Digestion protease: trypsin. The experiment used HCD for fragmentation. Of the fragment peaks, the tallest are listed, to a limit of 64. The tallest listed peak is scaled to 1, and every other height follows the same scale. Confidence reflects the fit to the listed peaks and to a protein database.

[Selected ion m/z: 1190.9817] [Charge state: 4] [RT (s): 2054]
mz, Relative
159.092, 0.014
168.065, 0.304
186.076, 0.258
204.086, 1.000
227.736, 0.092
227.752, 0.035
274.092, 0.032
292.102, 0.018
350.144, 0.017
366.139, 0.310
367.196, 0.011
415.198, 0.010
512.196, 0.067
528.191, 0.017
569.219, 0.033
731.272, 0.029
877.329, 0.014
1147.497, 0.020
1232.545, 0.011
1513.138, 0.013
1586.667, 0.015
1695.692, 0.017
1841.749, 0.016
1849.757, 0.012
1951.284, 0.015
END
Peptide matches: no confident match